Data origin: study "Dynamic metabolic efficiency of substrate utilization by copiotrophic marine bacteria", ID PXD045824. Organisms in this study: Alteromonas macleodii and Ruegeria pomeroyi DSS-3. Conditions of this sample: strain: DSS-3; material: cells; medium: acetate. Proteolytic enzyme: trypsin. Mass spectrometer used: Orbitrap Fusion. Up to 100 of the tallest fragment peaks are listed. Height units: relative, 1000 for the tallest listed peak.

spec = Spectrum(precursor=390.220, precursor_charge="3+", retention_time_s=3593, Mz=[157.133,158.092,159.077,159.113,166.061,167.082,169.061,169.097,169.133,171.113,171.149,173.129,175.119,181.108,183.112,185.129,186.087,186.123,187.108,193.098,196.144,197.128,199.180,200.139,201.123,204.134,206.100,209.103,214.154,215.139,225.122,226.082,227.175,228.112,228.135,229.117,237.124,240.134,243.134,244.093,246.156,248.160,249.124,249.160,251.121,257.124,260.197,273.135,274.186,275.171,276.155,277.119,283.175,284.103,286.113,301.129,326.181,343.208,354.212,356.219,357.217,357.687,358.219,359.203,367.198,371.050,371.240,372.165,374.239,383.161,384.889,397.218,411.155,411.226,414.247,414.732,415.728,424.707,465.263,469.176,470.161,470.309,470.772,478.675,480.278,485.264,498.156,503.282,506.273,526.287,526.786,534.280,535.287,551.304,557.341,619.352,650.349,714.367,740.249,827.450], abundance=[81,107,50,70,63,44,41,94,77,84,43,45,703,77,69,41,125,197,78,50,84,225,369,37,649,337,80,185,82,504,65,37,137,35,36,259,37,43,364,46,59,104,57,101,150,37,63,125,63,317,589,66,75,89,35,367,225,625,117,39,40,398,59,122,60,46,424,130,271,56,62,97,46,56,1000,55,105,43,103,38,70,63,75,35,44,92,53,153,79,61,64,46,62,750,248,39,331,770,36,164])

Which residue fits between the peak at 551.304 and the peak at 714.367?
The interval measures 163.063 and matches tyrosine (Y), residue mass 163.063.

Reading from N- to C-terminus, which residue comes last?
R = arginine.

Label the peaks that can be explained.
158.092	y1-NH3+
169.097	int AP
175.119	y1+
181.108	int HA-CO
199.180	int LI-CO
201.123	a2+
209.103	int HA
215.139	int EL-CO
225.122	int EL-H2O
227.175	int LI
229.117	b2+
240.134	int APA
243.134	int EL
246.156	y2+
273.135	int YH-CO
276.155	y5++
301.129	int YH
326.181	y3-NH3+
343.208	y3+
356.219	int ELI
357.687	y6++
372.165	int YHA
397.218	y4-NH3+
414.247	y4+
470.772	y8++
526.287	y9-H2O++
526.786	y9-H2O++ iso1
534.280	y5-NH3+
535.287	y9++
551.304	y5+
714.367	y6+
827.450	y7+

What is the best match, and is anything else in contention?
1. VELIYHAPAR [high]

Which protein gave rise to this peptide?
Acyltransferase, putative (SPO1979, Q5LRZ1, Ruegeria pomeroyi), residues 239 to 248.

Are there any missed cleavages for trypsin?
No missed sites.

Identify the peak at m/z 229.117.
At m/z 229.117 the ion is b2+, which denotes the first 2 residues (VE), charge 1+.

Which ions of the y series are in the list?
y1, y2, y3, y4, y5, y6, y7, y8 and y9.